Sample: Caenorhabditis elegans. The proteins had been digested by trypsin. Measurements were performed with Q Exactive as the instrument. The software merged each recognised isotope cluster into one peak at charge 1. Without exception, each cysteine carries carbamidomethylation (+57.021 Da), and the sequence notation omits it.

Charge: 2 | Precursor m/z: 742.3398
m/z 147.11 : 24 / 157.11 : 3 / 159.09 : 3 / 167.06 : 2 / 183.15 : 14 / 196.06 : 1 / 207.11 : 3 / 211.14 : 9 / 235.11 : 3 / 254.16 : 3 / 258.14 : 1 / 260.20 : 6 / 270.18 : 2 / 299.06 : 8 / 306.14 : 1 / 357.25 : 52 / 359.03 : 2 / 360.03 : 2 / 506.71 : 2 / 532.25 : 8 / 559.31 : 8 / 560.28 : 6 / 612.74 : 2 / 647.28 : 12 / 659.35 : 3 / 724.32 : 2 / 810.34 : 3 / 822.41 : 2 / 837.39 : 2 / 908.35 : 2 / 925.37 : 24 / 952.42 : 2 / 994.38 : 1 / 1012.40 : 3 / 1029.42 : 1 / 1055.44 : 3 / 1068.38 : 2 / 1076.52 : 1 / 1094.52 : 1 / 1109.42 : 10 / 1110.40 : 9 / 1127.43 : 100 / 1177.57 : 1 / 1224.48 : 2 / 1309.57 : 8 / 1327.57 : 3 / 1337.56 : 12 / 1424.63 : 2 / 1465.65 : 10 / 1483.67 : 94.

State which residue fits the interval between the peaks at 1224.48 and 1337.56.
The separation is 113.08, consistent with leucine or isoleucine (L/I) at residue mass 113.08.

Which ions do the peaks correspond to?
y1 = 147.11, y2 = 260.20, y3 = 357.25, y5 = 559.31, y7 = 837.39, y8 = 952.42, y11 = 1327.57, b2 = 254.16, b4 = 532.25, b5 = 647.28, b6 = 810.34, b7 = 925.37, b8 = 1012.40, b8^2+ = 506.71, b9 = 1127.43, b10 = 1224.48, b10^2+ = 612.74, b11 = 1337.56, y11-H2O = 1309.57, b7-NH3 = 908.35, b8-H2O = 994.38, b9-H2O = 1109.42, b9-NH3 = 1110.40, p = 1483.67, internal PI-CO = 183.15, internal PI = 211.14

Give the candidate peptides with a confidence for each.
* RPYDDYDSDPIK: confident, 99%

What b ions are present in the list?
b2, b4, b5, b6, b7, b8, b9, b10 and b11.